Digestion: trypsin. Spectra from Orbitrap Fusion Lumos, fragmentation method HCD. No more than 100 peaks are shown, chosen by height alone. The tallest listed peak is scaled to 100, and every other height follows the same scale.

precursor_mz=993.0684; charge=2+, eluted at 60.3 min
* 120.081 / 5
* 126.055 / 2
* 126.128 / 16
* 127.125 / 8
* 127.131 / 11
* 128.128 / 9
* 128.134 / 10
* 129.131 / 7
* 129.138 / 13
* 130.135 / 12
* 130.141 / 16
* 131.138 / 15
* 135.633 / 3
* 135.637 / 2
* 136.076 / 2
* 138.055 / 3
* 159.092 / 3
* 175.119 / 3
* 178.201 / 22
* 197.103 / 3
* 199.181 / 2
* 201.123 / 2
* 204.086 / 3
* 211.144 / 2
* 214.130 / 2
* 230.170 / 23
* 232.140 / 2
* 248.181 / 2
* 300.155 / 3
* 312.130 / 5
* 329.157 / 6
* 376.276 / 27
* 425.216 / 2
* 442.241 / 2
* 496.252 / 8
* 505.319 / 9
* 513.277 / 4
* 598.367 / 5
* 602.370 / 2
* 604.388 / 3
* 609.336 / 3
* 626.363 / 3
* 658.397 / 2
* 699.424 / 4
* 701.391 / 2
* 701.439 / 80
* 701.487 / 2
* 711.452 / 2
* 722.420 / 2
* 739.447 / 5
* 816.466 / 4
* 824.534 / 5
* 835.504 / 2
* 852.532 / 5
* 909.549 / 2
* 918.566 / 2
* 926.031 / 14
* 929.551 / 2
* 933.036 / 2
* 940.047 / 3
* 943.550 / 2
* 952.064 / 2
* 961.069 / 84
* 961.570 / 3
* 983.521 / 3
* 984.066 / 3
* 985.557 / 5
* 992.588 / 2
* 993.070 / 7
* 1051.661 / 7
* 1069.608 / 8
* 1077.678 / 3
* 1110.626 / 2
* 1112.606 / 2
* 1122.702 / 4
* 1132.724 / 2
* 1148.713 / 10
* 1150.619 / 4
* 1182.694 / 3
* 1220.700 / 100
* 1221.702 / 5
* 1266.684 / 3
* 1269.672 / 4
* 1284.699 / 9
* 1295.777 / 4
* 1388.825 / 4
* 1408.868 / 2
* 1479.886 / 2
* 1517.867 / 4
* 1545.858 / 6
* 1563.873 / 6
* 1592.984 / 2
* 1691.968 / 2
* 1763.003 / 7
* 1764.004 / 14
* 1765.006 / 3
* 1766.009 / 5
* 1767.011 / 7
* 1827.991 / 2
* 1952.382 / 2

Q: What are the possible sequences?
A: GRDLAILLGM(ox)LDPVEK(tmt)
Est. probability: 0.99
Also possible: none

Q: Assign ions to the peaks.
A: {"126.128": "reporter ion", "127.125": "reporter ion", "127.131": "reporter ion", "128.128": "reporter ion", "128.134": "reporter ion", "129.131": "reporter ion", "129.138": "reporter ion", "130.135": "reporter ion", "130.141": "reporter ion", "131.138": "reporter ion", "197.103": "b2-NH3", "214.130": "b2", "230.170": "cleaved tag", "300.155": "internal DLA", "312.130": "b3-NH3", "329.157": "b3", "376.276": "y1", "425.216": "b4-NH3", "442.241": "b4", "496.252": "b5-NH3", "505.319": "y2", "513.277": "b5", "598.367": "a6", "604.388": "y3", "609.336": "b6-NH3", "626.363": "b6", "701.439": "y4", "711.452": "a7", "722.420": "b7-NH3", "739.447": "b7", "816.466": "y5", "824.534": "a8", "835.504": "b8-NH3", "852.532": "b8", "909.549": "b9", "929.551": "y6", "961.069": "p-CH4SO 2+", "961.570": "p-CH4SO 2+ M+1", "984.066": "p-H2O 2+", "992.588": "b10-CH4SO", "993.070": "p 2+", "1069.608": "y8-CH4SO", "1182.694": "y9-CH4SO", "1220.700": "b12-CH4SO", "1221.702": "b12-CH4SO M+1", "1266.684": "b12-H2O", "1284.699": "b12", "1295.777": "y10-CH4SO", "1408.868": "y11-CH4SO", "1545.858": "b15-CH4SO", "1592.984": "y13-CH4SO"}

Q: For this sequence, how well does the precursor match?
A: The calculated m/z is 993.0688, so the error is -0.4 ppm.

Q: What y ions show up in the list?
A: y1, y2, y3, y4, y5 and y6.